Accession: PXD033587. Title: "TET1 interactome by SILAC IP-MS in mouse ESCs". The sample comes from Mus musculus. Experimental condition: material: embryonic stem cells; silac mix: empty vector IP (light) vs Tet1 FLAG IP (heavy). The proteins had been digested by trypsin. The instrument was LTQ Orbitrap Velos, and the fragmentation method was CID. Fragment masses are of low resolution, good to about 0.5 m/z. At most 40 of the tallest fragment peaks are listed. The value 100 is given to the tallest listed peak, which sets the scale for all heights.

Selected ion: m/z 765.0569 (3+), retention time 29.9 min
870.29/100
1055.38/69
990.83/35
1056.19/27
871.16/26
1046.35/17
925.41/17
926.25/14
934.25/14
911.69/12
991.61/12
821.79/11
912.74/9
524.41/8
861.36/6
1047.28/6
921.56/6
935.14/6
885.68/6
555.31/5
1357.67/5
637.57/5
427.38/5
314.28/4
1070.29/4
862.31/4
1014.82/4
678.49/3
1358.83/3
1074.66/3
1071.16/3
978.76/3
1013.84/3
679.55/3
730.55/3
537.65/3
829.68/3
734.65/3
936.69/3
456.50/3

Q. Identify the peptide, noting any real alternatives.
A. AIELQPHFPDAYC(cam)NLANALK(+8), 0.99

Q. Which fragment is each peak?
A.
870.29 y15^2
1055.38 y18^2
990.83 y17^2
1046.35 y18-H2O^2
925.41 y16-H2O^2 or y16-NH3^2
934.25 y16^2
911.69 y8
821.79 y14^2
524.41 y5
885.68 b15^2
555.31 b5
1357.67 y12
637.57 y6
427.38 b4
314.28 b3
1070.29 b19^2
1358.83 y12+i
1074.66 y9
1013.84 b18^2
734.65 y7-NH3
936.69 b8
456.50 y8^2